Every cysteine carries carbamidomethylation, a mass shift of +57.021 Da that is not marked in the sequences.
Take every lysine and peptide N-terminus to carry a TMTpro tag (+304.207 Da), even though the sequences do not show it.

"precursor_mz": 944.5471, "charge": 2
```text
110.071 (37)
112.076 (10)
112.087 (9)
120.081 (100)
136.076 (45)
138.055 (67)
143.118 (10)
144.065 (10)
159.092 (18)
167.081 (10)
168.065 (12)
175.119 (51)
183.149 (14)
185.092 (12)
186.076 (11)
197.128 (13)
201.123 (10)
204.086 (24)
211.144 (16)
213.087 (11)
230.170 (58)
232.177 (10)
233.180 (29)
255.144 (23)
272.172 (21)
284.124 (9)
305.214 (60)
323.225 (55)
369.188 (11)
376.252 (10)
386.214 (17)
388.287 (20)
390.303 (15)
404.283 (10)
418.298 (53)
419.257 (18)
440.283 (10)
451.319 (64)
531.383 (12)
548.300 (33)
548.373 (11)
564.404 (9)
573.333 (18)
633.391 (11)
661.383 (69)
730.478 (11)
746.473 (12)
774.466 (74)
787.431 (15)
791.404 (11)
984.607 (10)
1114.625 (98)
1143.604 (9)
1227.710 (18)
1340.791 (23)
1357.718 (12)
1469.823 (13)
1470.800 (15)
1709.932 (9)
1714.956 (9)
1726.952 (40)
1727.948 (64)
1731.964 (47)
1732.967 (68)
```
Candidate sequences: {"NELIPLIYLENPR": "very high"}
Modified residues: only the fixed ones
Formula: C81[13C]7H143N19[15N]2O24
Theoretical neutral mass: 1887.0790 Da
Precursor mass error: +0.3 ppm
Explained intensity: 37%
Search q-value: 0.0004
Protein match: Pregnancy zone protein (PZP, P20742)
Species: Homo sapiens
Neutral mass: 1887.080 Da
Residues the ladder does not order: P5-L6, Y8-E10
Assignments:
  175.119 y1
  272.172 y2
  386.214 y3
  791.404 y6
  1114.625 y9
  1227.710 y10
  1340.791 y11
  1469.823 y12
  419.257 b1
  548.300 b2
  661.383 b3
  774.466 b4
  984.607 b6
  255.144 y2-NH3
  369.188 y3-NH3
  633.391 a3
  746.473 a4
  112.087 immonium R-NH3
  136.076 immonium Y
  305.214 whole tag

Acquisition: Source species: Homo sapiens. enzyme=trypsin. The mass spectrometer used was Orbitrap Exploris 480, with HCD as the fragmentation method.